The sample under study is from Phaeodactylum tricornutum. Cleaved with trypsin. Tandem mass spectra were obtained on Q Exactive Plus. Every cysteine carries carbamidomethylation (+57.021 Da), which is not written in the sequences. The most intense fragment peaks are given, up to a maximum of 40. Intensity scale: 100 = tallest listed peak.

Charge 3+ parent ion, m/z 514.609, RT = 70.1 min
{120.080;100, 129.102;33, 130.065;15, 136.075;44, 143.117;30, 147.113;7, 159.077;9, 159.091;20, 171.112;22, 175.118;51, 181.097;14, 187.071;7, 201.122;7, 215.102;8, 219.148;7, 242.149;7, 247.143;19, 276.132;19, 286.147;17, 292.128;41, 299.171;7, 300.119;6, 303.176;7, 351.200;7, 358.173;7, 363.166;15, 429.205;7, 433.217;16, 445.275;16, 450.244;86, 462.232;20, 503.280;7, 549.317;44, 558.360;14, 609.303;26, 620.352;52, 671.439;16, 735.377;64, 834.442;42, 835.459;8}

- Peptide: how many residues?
  Length: 13 residues.

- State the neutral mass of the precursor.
  It comes to 1540.805 Da, via (m/z − 1.00728) × 3.

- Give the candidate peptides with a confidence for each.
  1) VAYQFVVDAVFQR | 0.99

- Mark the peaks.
  * 120.080 = imm(F)
* 450.244 = y3
* 735.377 = y6
* 620.352 = y5
* 175.118 = y1
* 549.317 = y4
* 136.075 = imm(Y)
* 834.442 = y7
* 292.128 = YQ internal
* 143.117 = a2
* 609.303 = b5
* 171.112 = b2
* 462.232 = b4
* 276.132 = QF internal
* 247.143 = FV internal
* 286.147 = y2-NH3
* 433.217 = y3-NH3
* 363.166 = AYQ internal
* 159.077 = DA-CO internal
* 215.102 = VD internal
* 187.071 = DA internal
* 219.148 = FV-CO internal
* 303.176 = y2

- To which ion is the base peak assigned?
  The ion imm(F) accounts for m/z 120.080: the immonium ion of phenylalanine.

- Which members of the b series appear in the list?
  b2, b4 and b5.

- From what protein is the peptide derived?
  Uncharacterized protein (PTTT1_LOCUS22621, A0A8J9X3V9), residues 366 to 378.

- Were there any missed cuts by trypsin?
  The peptide contains none.